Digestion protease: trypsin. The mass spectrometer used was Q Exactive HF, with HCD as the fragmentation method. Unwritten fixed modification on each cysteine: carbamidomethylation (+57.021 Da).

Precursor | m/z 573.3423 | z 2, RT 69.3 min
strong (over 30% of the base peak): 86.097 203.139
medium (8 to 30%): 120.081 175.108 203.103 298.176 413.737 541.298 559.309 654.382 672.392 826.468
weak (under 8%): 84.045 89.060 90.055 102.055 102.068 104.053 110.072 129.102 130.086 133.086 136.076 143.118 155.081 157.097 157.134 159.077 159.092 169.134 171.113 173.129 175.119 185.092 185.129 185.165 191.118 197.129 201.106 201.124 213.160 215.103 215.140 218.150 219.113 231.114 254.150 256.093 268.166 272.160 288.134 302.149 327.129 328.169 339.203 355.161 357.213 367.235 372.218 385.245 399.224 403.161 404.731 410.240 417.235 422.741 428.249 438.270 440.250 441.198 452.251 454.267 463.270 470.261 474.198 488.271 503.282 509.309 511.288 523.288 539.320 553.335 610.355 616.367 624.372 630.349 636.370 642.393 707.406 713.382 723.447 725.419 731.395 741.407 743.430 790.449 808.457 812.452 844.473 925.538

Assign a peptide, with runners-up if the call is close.
1) TTLTAAIATVLA - 0.99

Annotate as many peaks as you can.
| m/z | ion |
|---|---|
| 90.055 | y1+ |
| 203.139 | y2+ |
| 203.103 | b2+ |
| 417.235 | b4+ |
| 488.271 | b5+ |
| 559.309 | b6+ |
| 672.392 | b7+ |
| 743.430 | b8+ |
| 844.473 | b9+ |
| 185.129 | y2-H2O+ |
| 385.245 | y4-H2O+ |
| 185.092 | b2-H2O+ |
| 298.176 | b3-H2O+ |
| 399.224 | b4-H2O+ |
| 470.261 | b5-H2O+ |
| 541.298 | b6-H2O+ |
| 654.382 | b7-H2O+ |
| 725.419 | b8-H2O+ |
| 826.468 | b9-H2O+ |
| 925.538 | b10-H2O+ |
| 175.108 | a2+ |
| 173.129 | TV-CO internal |
| 185.165 | VL-CO internal |
| 197.129 | TL-H2O internal |
| 201.124 | TV internal |
| 213.160 | VL internal |
| 215.140 | TL internal |
| 254.150 | ATV-H2O internal |
| 272.160 | ATV internal |
| 357.213 | LTAA internal |
| 86.097 | imm(L/I) |

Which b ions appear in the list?
b2, b4, b5, b6, b7, b8 and b9.

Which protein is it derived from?
Elongation factor Tu (tuf1, Q0K5Z9), residues 26 to 37.

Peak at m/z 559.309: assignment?
Peak at m/z 559.309, assigned b6+: the first 6 residues (TTLTAA), charge 1+.